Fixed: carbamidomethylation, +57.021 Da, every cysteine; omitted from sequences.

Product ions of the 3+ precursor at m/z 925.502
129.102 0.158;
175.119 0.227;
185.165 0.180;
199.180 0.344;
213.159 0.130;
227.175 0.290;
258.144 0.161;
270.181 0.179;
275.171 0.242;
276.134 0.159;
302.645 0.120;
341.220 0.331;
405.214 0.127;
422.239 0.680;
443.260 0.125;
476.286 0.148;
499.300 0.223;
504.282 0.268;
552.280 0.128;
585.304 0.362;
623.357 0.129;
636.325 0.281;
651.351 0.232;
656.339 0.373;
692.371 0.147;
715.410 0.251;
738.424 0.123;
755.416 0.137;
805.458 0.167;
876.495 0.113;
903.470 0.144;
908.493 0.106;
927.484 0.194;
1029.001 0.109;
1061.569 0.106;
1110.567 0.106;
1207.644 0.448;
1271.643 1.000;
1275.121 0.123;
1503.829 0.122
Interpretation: VLENVHIAANKNTVPGDVSAM[Oxidation]VPGGIR - 0.90
Modified residues: oxidation on M21; Molecular formula: C119H200N36O38S; Monoisotopic mass: 2773.4545 Da; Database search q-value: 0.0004; From protein: Serine hydroxymethyltransferase (LOC100843106, I1GNI8); Protein positions: 400-426; Organism: Brachypodium distachyon; Neutral mass: 2773.484 Da
Fragment ions: 175.119 (y1); 185.165 (a2); 213.159 (b2); 258.144 (int(VSA)); 443.260 (int(KNTV)); 499.300 (y5); 636.325 (y13 2+); 692.371 (b6); 805.458 (b7); 876.495 (b8); 903.470 (y9); 1061.569 (b10); 1110.567 (y22 2+); 1207.644 (y13-CH4SO); 1271.643 (y13); 1503.829 (b14)

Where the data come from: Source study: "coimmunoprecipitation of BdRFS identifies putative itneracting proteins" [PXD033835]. Derived from Brachypodium distachyon. Conditions of this sample: material: leaf; health: healthy; extract: co-immunoprecipitation eluate, in-gel trypsin digest. Digest: trypsin. Measured on Q Exactive HF (HCD).